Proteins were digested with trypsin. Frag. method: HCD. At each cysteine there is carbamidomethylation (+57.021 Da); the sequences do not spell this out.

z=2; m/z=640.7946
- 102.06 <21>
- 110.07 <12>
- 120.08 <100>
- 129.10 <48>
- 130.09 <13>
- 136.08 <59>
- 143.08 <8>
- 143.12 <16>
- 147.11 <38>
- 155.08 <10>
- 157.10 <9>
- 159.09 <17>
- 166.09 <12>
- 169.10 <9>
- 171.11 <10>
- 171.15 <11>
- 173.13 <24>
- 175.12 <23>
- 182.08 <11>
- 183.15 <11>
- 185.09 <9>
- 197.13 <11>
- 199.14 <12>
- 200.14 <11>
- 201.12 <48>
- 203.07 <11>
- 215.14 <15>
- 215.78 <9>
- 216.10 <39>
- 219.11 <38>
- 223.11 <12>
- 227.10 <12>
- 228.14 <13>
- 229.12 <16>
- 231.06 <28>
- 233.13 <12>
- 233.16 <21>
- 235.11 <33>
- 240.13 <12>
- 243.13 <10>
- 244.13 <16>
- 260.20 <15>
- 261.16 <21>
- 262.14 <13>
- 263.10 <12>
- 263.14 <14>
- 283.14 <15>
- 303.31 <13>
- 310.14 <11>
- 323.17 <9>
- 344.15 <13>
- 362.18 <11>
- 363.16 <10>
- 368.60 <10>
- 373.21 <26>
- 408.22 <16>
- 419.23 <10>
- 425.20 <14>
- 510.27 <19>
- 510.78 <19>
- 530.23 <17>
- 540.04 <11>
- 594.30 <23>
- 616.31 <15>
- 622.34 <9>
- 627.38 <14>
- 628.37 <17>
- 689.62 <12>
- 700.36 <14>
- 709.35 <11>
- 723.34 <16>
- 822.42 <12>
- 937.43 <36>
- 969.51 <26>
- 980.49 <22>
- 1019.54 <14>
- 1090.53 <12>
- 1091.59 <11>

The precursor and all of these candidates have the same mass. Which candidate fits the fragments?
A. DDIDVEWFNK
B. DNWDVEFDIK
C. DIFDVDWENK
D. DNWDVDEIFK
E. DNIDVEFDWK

Choose A, DDIDVEWFNK.

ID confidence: very high
Peak assignments: immonium E = 102.06 | immonium F = 120.08 | y_1-H2O = 129.10 | y_1-NH3 = 130.09 | y_1 = 147.11 | immonium W = 159.09 | a_2 = 203.07 | b_2 = 231.06 | y_2-NH3 = 244.13 | y_2 = 261.16 | b_3 = 344.15 | y_5^2+ = 362.18 | y_3 = 408.22 | y_4 = 594.30 | y_5 = 723.34 | y_6 = 822.42 | y_7 = 937.43